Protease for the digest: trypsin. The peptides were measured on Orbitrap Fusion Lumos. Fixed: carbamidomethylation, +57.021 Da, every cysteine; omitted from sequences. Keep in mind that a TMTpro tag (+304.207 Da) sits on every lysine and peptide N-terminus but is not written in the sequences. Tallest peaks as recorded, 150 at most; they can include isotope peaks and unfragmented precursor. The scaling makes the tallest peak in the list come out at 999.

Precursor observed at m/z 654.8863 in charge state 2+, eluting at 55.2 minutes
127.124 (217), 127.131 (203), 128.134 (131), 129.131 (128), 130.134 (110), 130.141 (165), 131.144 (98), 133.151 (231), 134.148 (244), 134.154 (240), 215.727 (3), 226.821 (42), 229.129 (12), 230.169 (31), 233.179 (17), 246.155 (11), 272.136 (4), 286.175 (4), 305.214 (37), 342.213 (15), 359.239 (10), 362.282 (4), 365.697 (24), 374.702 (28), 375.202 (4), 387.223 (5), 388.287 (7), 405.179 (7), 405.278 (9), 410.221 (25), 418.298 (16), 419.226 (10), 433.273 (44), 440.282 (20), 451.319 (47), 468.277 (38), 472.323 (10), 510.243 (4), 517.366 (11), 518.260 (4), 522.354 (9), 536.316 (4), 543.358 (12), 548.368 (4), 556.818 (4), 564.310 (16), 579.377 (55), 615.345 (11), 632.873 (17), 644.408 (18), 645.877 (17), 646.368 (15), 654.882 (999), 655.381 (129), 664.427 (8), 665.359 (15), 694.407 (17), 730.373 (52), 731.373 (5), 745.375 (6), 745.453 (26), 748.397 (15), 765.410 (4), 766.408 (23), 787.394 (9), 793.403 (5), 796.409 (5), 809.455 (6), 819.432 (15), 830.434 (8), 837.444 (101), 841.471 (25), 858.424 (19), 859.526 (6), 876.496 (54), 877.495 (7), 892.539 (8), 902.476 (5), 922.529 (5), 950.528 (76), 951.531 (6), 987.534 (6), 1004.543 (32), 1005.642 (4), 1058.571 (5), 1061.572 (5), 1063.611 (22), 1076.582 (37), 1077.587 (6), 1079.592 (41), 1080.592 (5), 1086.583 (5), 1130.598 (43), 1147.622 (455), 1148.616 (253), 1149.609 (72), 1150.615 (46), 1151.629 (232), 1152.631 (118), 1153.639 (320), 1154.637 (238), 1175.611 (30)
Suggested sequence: QMTTAIIAR [almost certain, 99%]
Elemental formula: C50[13C]7H102N14[15N]2O16S | Theoretical neutral mass: 1307.7556 Da | Mass error: +1.9 ppm | Bonds covered: 7 of 8 | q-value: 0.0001 | Residues whose order the peaks leave open: A8-R9
Assigned peaks: 127.124: reporter ion, 127.131: reporter ion, 128.134: reporter ion, 129.131: reporter ion, 130.134: reporter ion, 130.141: reporter ion, 131.144: reporter ion, 133.151: reporter ion, 134.148: reporter ion, 134.154: reporter ion, 229.129: y2-NH3, 246.155: y2, 286.175: internal-TAI, 305.214: tag ion, 342.213: y3-NH3, 359.239: y3, 387.223: internal-TTAI, 405.179: internal-MTTA, 405.278: a1, 433.273: b1, 472.323: y4, 536.316: a2, 543.358: y5, 564.310: b2, 644.408: y6, 645.877: prec-H2O²⁺, 646.368: prec-NH3²⁺, 654.882: prec²⁺, 655.381: prec²⁺ iso1, 665.359: b3, 745.453: y7, 748.397: b4-H2O, 766.408: b4, 809.455: a5, 819.432: b5-H2O, 837.444: b5, 876.496: y8, 877.495: y8 iso1, 922.529: a6, 950.528: b6, 951.531: b6 iso1, 1063.611: b7